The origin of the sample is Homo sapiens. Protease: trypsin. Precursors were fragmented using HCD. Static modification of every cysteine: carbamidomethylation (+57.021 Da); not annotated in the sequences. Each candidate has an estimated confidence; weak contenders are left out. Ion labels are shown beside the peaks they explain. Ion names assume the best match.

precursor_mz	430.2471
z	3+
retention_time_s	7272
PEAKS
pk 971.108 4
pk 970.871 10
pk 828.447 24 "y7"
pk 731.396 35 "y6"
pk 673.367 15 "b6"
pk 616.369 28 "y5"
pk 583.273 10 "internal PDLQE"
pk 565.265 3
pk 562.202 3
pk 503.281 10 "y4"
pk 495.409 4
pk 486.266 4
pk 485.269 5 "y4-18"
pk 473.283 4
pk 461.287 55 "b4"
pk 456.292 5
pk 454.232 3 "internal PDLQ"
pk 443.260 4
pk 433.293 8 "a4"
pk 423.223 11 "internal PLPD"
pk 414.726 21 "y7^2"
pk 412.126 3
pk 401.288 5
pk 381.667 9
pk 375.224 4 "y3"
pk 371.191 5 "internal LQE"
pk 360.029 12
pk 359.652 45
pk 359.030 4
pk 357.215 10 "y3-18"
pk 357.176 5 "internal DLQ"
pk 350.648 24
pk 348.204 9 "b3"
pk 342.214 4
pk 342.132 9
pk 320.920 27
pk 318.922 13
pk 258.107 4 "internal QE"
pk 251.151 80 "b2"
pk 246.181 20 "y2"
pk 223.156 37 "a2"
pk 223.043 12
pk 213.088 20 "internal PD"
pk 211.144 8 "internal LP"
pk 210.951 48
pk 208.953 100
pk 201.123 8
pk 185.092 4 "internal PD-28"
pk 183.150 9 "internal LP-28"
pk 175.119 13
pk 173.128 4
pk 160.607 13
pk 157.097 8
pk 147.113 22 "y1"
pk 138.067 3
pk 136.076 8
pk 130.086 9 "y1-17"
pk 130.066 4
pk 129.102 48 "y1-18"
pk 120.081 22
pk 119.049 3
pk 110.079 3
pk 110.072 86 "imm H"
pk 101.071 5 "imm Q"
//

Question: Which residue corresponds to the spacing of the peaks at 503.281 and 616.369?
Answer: They sit 113.088 apart, and that matches leucine or isoleucine (L/I) (residue mass 113.084).

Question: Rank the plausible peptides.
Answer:
* HLPLPDLQEVK, probability 99%

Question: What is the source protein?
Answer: Beta-ureidopropionase (UPB1, Q9UBR1), residues 16 to 26.

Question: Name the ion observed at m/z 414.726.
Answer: That's y7^2 at m/z 414.726, in other words the last 7 residues (PDLQEVK), charge 2+.

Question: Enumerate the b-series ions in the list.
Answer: b2, b3, b4 and b6.